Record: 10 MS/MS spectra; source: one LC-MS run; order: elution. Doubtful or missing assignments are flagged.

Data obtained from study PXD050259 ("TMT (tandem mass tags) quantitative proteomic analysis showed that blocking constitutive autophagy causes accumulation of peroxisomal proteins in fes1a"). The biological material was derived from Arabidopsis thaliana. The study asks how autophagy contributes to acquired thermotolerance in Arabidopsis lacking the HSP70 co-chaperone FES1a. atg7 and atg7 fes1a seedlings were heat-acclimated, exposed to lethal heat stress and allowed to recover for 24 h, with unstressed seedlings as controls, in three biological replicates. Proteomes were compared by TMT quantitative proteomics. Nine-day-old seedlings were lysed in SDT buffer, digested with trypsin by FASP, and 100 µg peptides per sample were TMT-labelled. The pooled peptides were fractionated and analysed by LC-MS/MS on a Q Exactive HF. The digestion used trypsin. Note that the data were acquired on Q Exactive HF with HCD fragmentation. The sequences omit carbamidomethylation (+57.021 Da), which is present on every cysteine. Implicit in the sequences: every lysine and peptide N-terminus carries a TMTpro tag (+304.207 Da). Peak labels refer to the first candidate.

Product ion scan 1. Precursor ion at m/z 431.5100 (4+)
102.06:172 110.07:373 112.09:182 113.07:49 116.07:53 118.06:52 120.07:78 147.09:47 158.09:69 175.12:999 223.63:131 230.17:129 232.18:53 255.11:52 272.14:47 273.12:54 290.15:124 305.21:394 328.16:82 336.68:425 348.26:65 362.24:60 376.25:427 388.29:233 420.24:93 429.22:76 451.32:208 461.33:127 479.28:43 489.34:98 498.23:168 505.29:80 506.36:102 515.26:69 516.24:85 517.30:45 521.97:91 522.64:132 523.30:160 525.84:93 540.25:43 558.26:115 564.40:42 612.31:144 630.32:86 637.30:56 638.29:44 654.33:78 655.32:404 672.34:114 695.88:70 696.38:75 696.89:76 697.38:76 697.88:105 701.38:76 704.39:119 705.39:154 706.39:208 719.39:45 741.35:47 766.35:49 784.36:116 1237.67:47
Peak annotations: 102.06: Imm-E, 112.09: Imm-R-NH3, 158.09: y1-NH3, 175.12: y1, 223.63: y3^2, 272.14: y2-H2O, 273.12: y2-NH3, 290.15: y2, 305.21: whole tag, 328.16: y5-NH3^2, 336.68: y5^2, 348.26: a1, 376.25: b1, 429.22: y3-NH3, 461.33: b3^2, 489.34: b2, 498.23: internal PERD, 525.84: b4^2, 558.26: y4-NH3, 654.33: y5-H2O, 655.32: y5-NH3, 672.34: y5, 784.36: y6-NH3
Top hit: ALKEPERDR at M+1 99%
PTMs: only the fixed ones
Chemical formula: C62[13C]14H130N18[15N]4O22
Observed mass: 1722.011 Da (M+1 peak)
Stretches of unproven order: P5-E6

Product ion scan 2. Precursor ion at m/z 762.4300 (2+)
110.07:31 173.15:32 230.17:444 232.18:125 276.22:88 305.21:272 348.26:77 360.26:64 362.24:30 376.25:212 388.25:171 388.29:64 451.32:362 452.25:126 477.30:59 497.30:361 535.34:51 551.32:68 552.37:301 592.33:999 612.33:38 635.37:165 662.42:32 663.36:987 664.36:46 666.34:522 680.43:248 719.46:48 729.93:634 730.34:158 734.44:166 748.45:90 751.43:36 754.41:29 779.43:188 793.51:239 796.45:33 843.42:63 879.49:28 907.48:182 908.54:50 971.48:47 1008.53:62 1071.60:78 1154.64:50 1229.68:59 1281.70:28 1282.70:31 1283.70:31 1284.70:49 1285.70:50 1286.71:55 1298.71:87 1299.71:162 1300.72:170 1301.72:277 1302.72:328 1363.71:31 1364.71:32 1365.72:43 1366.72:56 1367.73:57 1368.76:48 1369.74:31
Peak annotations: 305.21: whole tag, 388.25: y4-H2O^2, 451.32: y1, 452.25: b1, 535.34: y2-NH3, 551.32: b2-CH4SO, 552.37: y2, 662.42: y3-H2O, 666.34: b3-CH4SO, 680.43: y3, 729.93: prec-CH4SO^2, 730.34: b3, 779.43: b4-CH4SO, 793.51: y4, 843.42: b4, 907.48: b5-CH4SO, 908.54: y5, 971.48: b5, 1008.53: b6-CH4SO, 1071.60: y6
Top hit: M[+15.9949]YDIQTK at M+1 99%
PTMs: oxidation on M1
Chemical formula: C55[13C]14H113N11[15N]4O20S
Observed mass: 1522.845 Da (M+1 peak)
Stretches of unproven order: none

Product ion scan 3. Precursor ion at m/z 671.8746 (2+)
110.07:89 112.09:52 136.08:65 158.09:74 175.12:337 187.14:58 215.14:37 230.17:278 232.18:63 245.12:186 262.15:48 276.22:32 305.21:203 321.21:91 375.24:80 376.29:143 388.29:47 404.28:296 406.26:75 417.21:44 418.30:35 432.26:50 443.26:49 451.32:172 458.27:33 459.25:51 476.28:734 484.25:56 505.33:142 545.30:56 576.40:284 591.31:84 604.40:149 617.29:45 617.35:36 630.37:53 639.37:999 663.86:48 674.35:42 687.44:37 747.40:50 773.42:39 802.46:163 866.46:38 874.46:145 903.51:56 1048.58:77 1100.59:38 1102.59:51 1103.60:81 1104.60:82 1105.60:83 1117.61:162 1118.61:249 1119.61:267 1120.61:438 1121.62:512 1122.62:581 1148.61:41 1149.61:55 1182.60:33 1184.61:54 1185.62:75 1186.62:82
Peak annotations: 112.09: Imm-R-NH3, 158.09: y1-NH3, 175.12: y1, 245.12: y2-NH3, 262.15: y2, 305.21: whole tag, 375.24: y3, 376.29: a1, 404.28: b1, 458.27: y4-H2O, 459.25: y4-NH3, 476.28: y4, 505.33: b2, 576.40: a3, 591.31: y5, 604.40: b3, 639.37: prec-CH4SO^2, 674.35: y6-CH4SO, 687.44: b4-CH4SO, 773.42: y7-CH4SO, 802.46: b5-CH4SO, 866.46: b5, 874.46: y8-CH4SO, 903.51: b6-CH4SO, 1149.61: b8-H2O
Top hit: VTVM[+15.9949]DTLSR at M+1 99%
PTMs: oxidation on M4
Chemical formula: C50[13C]7H101N13[15N]2O19S
Observed mass: 1341.735 Da (M+1 peak)
Stretches of unproven order: none

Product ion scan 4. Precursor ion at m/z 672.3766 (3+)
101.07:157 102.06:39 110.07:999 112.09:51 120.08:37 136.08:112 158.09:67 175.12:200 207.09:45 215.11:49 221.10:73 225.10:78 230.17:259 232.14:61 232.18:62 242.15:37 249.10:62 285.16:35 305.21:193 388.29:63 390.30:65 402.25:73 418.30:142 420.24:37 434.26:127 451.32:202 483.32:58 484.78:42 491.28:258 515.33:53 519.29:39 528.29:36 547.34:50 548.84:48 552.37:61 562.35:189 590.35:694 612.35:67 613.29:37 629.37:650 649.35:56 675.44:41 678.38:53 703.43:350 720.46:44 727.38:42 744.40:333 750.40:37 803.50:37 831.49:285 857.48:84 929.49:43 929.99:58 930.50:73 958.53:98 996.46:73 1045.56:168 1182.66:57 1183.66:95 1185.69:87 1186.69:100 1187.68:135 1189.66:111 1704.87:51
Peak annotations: 101.07: Imm-Q, 102.06: Imm-E, 110.07: Imm-H, 112.09: Imm-R-NH3, 158.09: y1-NH3, 175.12: y1, 207.09: internal HS-H2O, 215.11: y2-NH3, 225.10: internal HS, 232.14: y2, 242.15: internal IQ, 285.16: internal NLG, 305.21: whole tag, 402.25: y4, 434.26: b1, 484.78: b6^2, 491.28: b2, 515.33: y5, 519.29: b7-H2O^2, 528.29: b7^2, 562.35: a3, 590.35: b3, 612.35: y6-NH3, 629.37: y6, 675.44: a4, 703.43: b4, 727.38: y7-NH3, 744.40: y7, 803.50: a5, 831.49: b5, 857.48: y8, 958.53: y9, 1045.56: y10
Top hit: EGVIQHSTIN[+0.9840]NLGIGR at M+2 90%
PTMs: deamidation on N10
Chemical formula: C80[13C]7H146N24[15N]2O28
Observed mass: 2014.108 Da (M+2 peak)
Stretches of unproven order: G13-I14

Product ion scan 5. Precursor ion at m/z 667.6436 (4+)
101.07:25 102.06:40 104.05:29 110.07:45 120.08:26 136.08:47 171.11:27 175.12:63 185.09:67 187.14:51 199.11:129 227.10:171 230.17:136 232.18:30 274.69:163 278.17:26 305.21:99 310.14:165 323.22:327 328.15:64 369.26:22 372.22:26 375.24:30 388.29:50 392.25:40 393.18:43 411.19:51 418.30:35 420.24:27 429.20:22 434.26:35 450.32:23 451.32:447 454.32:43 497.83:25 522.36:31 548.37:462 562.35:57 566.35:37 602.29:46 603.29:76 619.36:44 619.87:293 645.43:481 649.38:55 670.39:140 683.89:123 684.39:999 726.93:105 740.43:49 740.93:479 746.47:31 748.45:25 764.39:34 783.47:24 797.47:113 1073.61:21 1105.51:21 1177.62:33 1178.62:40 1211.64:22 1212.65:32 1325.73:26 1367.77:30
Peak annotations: 102.06: Imm-E, 171.11: internal VA, 199.11: internal TP, 227.10: internal PE, 274.69: y2^2, 305.21: whole tag, 310.14: internal PET-H2O, 323.22: y3^2, 328.15: internal PET, 369.26: b1^2, 429.20: internal PETT, 451.32: y1, 454.32: b3^2, 497.83: b4^2, 548.37: y2, 562.35: b5^2, 619.87: b6^2, 645.43: y3, 684.39: b7^2, 740.93: b8^2, 746.47: y4, 797.47: b9^2, 1073.61: y7, 1367.77: b7
Top hit: KVASEDEIIPETTPPK at M+1 99%
PTMs: only the fixed ones
Chemical formula: C101[13C]21H203N21[15N]6O37
Observed mass: 2666.545 Da (M+1 peak)
Stretches of unproven order: V2-A3, P10-T12

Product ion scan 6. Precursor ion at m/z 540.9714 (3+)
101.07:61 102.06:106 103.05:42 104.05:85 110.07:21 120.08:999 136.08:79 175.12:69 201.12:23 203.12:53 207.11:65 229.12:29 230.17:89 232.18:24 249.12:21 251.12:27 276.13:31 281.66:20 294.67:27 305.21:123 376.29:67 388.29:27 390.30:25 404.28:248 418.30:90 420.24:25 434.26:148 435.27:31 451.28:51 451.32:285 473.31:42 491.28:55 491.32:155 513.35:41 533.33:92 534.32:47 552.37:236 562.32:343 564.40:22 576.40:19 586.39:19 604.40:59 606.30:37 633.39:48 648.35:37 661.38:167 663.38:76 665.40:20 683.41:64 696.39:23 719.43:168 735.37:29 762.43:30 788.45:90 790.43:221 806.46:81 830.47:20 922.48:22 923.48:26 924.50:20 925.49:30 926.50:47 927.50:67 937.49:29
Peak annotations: 101.07: Imm-Q, 102.06: Imm-E, 104.05: Imm-M, 120.08: Imm-F, 201.12: internal VE-CO, 229.12: internal VE, 305.21: whole tag, 434.26: b1, 451.32: y1, 534.32: a2, 552.37: y2, 562.32: b2, 633.39: a3, 661.38: b3, 665.40: y3-H2O, 683.41: y3, 762.43: a4, 790.43: b4, 830.47: y4, 937.49: b5
Top hit: EQVEFMTK at M+1 99%
PTMs: only the fixed ones
Chemical formula: C60[13C]14H120N12[15N]4O21S
Observed mass: 1619.892 Da (M+1 peak)
Stretches of unproven order: none

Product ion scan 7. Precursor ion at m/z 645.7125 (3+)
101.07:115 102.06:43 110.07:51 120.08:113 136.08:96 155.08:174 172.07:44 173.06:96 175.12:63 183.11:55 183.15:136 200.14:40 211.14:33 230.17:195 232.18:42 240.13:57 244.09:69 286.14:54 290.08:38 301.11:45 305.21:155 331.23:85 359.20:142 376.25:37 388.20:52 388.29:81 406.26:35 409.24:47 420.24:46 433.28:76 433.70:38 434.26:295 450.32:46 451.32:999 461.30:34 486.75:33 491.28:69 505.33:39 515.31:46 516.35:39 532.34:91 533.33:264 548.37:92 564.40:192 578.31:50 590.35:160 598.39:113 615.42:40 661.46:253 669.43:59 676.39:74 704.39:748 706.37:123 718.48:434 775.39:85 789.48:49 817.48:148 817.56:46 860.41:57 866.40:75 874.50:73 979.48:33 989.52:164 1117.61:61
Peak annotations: 101.07: Imm-Q, 102.06: Imm-E, 155.08: internal GP, 172.07: internal GN, 173.06: internal GD, 183.15: internal PI-CO, 211.14: internal PI, 244.09: internal DQ, 286.14: internal LGD, 301.11: internal GDQ, 305.21: whole tag, 331.23: y3^2, 406.26: a1, 434.26: b1, 451.32: y1, 505.33: a2, 515.31: b2-H2O, 533.33: b2, 564.40: y2, 590.35: b3, 661.46: y3, 676.39: a4, 704.39: b4, 718.48: y4, 874.50: b6, 989.52: b7
Top hit: EVGNLGDQVGPIK at M+1 99%
PTMs: only the fixed ones
Chemical formula: C73[13C]14H146N18[15N]4O26
Observed mass: 1934.116 Da (M+1 peak)
Stretches of unproven order: L5-G6, Q8-V9

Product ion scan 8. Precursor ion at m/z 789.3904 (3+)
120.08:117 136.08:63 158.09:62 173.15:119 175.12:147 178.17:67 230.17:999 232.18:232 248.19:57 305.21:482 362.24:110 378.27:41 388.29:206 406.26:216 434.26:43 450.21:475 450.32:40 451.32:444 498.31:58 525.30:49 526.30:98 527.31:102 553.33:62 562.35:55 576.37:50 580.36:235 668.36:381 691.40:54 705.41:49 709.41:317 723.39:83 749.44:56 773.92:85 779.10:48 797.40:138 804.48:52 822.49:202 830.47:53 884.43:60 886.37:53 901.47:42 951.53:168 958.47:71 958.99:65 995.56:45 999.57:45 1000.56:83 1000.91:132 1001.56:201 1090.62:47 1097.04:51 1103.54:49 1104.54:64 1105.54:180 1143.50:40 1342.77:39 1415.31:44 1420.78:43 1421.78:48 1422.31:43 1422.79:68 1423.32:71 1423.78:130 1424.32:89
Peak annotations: 120.08: Imm-F, 158.09: y1-NH3, 175.12: y1, 305.21: whole tag, 406.26: a1, 434.26: b1, 450.21: y4, 576.37: a3, 705.41: b4, 804.48: b5, 886.37: y8, 958.47: b14^2, 1090.62: b7-NH3
Top hit: EGLTVFRDQEFSSDMGSR at M+1 80%
Observed mass: 2365.149 Da (M+1 peak)

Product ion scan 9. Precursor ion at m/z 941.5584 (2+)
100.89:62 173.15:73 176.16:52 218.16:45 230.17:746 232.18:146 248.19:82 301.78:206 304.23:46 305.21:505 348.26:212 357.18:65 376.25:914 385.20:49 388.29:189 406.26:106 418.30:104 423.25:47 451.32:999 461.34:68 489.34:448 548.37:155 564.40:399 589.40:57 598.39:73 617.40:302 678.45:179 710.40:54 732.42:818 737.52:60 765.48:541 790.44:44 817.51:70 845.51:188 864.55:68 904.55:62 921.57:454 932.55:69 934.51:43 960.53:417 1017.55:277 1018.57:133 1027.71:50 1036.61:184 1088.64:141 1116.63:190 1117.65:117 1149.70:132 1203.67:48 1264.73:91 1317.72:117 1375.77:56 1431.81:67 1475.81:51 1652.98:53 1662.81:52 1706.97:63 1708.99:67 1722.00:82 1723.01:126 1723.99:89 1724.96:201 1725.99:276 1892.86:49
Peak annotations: 305.21: whole tag, 348.26: a1, 357.18: internal LQD, 376.25: b1, 451.32: y1, 461.34: a2, 489.34: b2, 564.40: y2, 589.40: a3, 617.40: b3, 678.45: y3, 732.42: b4, 765.48: y4, 817.51: a5, 845.51: b5, 864.55: y5, 904.55: y6-NH3, 921.57: y6, 932.55: prec-NH3^2, 960.53: b6, 1017.55: b7, 1018.57: y7-H2O, 1036.61: y7, 1116.63: b8, 1149.70: y8, 1203.67: b9, 1264.73: y9, 1317.72: b10
Top hit: ALQDIDGVSNLK at M+1 99%
PTMs: only the fixed ones
Chemical formula: C70[13C]14H143N17[15N]4O26
Observed mass: 1881.102 Da (M+1 peak)
Stretches of unproven order: none

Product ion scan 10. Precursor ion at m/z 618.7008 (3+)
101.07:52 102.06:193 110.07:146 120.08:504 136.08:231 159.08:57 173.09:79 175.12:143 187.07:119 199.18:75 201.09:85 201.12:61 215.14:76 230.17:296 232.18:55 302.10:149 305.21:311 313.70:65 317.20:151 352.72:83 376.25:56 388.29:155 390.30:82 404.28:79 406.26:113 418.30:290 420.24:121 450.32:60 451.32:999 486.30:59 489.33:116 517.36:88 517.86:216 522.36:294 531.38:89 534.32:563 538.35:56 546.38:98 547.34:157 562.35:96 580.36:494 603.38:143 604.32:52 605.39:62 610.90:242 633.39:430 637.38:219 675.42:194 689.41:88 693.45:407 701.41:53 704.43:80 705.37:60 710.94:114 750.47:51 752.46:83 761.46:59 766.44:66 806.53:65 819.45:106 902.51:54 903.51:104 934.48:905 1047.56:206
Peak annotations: 101.07: Imm-Q, 102.06: Imm-E, 159.08: internal AD-CO, 187.07: internal AD, 302.10: internal ADD, 305.21: whole tag, 406.26: b1, 451.32: y1, 534.32: b2, 562.35: y2-H2O, 580.36: y2, 605.39: a3, 633.39: b3, 693.45: y3, 704.43: b4, 806.53: y4, 819.45: b5, 934.48: b6, 1047.56: b7
Top hit: TQVADDLILEK at M+1 99%
PTMs: only the fixed ones
Chemical formula: C70[13C]14H143N15[15N]4O26
Observed mass: 1853.081 Da (M+1 peak)
Stretches of unproven order: none